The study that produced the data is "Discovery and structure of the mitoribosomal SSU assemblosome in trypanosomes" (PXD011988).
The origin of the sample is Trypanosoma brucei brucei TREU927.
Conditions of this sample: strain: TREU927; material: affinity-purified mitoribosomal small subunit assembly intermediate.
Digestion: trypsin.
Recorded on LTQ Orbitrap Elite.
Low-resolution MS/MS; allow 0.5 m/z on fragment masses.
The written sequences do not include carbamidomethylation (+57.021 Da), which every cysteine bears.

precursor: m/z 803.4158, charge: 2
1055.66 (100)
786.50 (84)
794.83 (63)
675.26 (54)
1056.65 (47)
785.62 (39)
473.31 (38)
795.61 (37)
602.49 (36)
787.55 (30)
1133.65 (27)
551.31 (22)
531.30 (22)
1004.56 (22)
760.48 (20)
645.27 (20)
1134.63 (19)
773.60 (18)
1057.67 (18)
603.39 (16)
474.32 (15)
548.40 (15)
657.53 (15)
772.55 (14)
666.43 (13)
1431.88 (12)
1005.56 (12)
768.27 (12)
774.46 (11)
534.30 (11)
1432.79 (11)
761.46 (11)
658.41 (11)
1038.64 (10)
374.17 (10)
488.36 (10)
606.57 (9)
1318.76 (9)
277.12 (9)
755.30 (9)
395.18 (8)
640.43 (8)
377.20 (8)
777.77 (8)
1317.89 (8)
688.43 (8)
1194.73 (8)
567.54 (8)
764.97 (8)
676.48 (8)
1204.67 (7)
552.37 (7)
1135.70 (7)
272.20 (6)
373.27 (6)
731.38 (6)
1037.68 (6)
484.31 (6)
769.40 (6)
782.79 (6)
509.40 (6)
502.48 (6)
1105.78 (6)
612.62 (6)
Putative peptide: AWHRPINEEAINR (prob. 99%)
PTMs: none
Molecular formula: C70H108N24O20
Calculated monoisotopic mass: 1604.8172 Da
Precursor error: -0.1 ppm
Share of listed intensity explained: 54%
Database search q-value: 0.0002
From protein: Uncharacterized protein (Tb07.22O10.790, Q57XL2)
Position in protein: 281-293
Taxon: Trypanosoma brucei
Precursor neutral mass: 1604.817 Da
Fragment assignments:
* 272.20 = y2-NH3
* 377.20 = b3-H2O
* 395.18 = b3
* 473.31 = y4
* 474.32 = y4 13C
* 534.30 = b4-NH3
* 551.31 = b4
* 552.37 = b4 13C
* 567.54 = b9++
* 602.49 = y5
* 603.39 = y5 13C
* 606.57 = y10++
* 675.26 = y11++
* 731.38 = y6
* 768.27 = y12++
* 794.83 = precursor-H2O++
* 1004.56 = b8
* 1005.56 = b8 13C
* 1037.68 = y9-H2O
* 1038.64 = y9-NH3
* 1055.66 = y9
* 1056.65 = y9 13C
* 1133.65 = b9
* 1134.63 = b9 13C
* 1194.73 = y10-NH3
* 1204.67 = b10
* 1317.89 = b11
* 1431.88 = b12
* 1432.79 = b12 13C